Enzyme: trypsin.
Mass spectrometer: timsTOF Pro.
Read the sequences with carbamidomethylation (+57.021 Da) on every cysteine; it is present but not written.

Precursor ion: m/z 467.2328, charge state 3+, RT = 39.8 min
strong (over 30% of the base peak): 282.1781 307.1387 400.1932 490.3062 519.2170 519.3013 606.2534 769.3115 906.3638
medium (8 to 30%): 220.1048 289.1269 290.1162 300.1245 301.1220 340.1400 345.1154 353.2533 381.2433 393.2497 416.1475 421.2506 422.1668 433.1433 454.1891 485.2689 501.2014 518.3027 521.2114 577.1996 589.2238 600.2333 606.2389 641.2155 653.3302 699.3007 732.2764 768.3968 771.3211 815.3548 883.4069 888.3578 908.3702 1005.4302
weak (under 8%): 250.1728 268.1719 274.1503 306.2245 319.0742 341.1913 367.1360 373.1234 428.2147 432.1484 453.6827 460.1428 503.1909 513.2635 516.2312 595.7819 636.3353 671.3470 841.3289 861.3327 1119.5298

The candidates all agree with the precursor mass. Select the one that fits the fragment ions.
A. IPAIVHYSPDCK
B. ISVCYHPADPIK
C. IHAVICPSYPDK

Selected: A, IPAIVHYSPDCK. Matched b and y ions stand at 8 for A, 0 for B and 1 for C.

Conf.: 99%
Ion assignments:
mz,ion
519.2170,y4
606.2534,y5
307.1387,y2
906.3638,y7
282.1781,b3
769.3115,y6
400.1932,VHY internal
518.3027,PAIVH internal
422.1668,y3
381.2433,PAIV internal
421.2506,AIVH internal
501.2014,y4-H2O
1005.4302,y8
290.1162,y2-NH3
289.1269,y2-H2O
589.2238,y5-NH3
888.3578,y7-H2O
460.1428,SPDC internal
453.6827,y7²⁺